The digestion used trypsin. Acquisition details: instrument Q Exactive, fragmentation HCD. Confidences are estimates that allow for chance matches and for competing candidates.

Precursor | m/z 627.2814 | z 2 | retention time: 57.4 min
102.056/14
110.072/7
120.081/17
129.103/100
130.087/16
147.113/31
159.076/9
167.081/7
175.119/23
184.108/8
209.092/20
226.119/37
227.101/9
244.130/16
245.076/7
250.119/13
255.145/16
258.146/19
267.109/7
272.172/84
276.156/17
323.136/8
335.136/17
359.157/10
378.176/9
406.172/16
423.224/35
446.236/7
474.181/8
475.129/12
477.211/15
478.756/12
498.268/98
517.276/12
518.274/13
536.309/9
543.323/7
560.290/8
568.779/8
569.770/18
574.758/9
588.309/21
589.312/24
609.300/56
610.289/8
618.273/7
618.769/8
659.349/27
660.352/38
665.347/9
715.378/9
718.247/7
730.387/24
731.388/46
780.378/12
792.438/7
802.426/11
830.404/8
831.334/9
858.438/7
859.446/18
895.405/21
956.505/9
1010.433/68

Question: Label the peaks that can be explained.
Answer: 147.113 [y1+], 276.156 [y2+], 423.224 [y3+], 536.309 [y4+], 665.347 [y5+], 780.378 [y6+], 895.405 [y7+], 1010.433 [y8+], 569.770 [y9++], 244.130 [b2+], 359.157 [b3+], 474.181 [b4+], 718.247 [b6+], 831.334 [b7+], 129.103 [y1-H2O+], 130.087 [y1-NH3+], 258.146 [y2-H2O+], 226.119 [b2-H2O+], 227.101 [b2-NH3+], 618.273 [prec-H2O++], 618.769 [prec-NH3++], 475.129 [int DDDE], 102.056 [immonium E], 120.081 [immonium F]

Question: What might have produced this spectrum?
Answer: DKDDDEIFEK
Est. probability: 0.99